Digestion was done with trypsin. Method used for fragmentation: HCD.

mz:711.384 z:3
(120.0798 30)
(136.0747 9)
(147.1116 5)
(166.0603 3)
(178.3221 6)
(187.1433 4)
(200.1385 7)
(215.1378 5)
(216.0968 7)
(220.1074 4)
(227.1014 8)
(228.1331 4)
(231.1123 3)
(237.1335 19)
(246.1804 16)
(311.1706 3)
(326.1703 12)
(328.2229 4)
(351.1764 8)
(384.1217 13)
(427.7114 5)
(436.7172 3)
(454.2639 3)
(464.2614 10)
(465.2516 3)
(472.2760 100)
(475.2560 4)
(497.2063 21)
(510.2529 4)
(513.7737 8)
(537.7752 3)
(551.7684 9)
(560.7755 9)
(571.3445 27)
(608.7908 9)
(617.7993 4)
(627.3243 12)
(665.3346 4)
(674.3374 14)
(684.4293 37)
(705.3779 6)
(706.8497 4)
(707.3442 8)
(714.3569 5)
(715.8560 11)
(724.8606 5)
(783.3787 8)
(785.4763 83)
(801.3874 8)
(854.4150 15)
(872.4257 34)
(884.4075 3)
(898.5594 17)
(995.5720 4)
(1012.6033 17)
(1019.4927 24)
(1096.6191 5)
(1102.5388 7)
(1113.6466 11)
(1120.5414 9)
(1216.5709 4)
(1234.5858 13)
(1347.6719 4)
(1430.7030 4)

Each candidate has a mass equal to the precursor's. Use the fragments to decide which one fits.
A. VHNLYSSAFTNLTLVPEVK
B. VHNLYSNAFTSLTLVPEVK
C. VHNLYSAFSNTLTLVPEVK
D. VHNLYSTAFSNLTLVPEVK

Choose A, VHNLYSSAFTNLTLVPEVK. Matched b and y ion counts: 26 for A, 17 for B, 20 for C and 20 for D.

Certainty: 99%
Ion assignments: 120.08 is imm F; 136.07 is imm Y; 147.11 is y1; 187.14 is internal-LT-28; 200.14 is internal-NL-28; 215.14 is internal-LT; 216.10 is internal-TN; 227.10 is internal-PE; 228.13 is internal-NL; 237.13 is b2; 246.18 is y2; 326.17 is internal-VPE; 328.22 is internal-LTL; 351.18 is b3; 427.71 is b8-18^2; 436.72 is b8^2; 454.26 is y4-18; 464.26 is b4; 472.28 is y4; 510.25 is b9^2; 551.77 is b10-18^2; 560.78 is b10^2; 571.34 is y5; 608.79 is b11-18^2; 617.80 is b11^2; 627.32 is b5; 665.33 is b12-18^2; 674.34 is b12^2; 684.43 is y6; 705.38 is precursor-18^3; 714.36 is b6; 715.86 is b13-18^2; 724.86 is b13^2; 783.38 is b7-18; 785.48 is y7; 801.39 is b7; 854.42 is b8-18; 872.43 is b8; 898.56 is y8; 995.57 is y9-17; 1012.60 is y9; 1019.49 is b9; 1096.62 is y10-17; 1102.54 is b10-18; 1113.65 is y10; 1120.54 is b10; 1216.57 is b11-18; 1234.59 is b11; 1347.67 is b12; 1430.70 is b13-18